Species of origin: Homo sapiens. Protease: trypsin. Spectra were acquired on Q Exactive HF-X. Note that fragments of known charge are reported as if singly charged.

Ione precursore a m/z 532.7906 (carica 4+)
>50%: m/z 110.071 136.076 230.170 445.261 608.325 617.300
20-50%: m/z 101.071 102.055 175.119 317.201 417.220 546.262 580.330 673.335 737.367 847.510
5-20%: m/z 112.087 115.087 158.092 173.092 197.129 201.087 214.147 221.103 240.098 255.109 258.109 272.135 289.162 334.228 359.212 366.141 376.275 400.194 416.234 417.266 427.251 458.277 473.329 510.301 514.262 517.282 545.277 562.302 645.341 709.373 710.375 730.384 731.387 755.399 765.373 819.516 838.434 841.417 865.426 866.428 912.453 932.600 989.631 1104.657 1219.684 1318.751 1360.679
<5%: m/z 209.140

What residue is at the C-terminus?
It is arginine (R).

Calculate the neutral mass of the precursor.
The m/z less the proton mass (1.00728), all multiplied by 4, is 2127.133 Da.

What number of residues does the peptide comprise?
15 residues in total.

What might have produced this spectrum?
#1 (+229.16)-EGEQHVDDVSSALK(+229.16)R 99%

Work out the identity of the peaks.
immonium Q: 101.071
immonium E: 102.055
immonium H: 110.071
immonium R-NH3: 112.087
y1-NH3: 158.092
y1: 175.119
intact tag: 230.170
b1: 359.212
b2: 416.234
a3: 517.282
b3: 545.277
a4: 645.341
b4: 673.335
y7: 989.631
y8: 1104.657
y9: 1219.684
y10: 1318.751

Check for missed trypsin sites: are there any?
Yes, 1; the enzyme did not cut after K14.

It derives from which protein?
Arf-GAP with Rho-GAP domain, ANK repeat and PH domain-containing protein 1 (ARAP1, Q96P48), residues 1019 to 1033.

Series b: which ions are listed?
b1, b2, b3 and b4.

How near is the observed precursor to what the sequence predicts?
Calculated m/z: 532.7904; error: +0.3 ppm.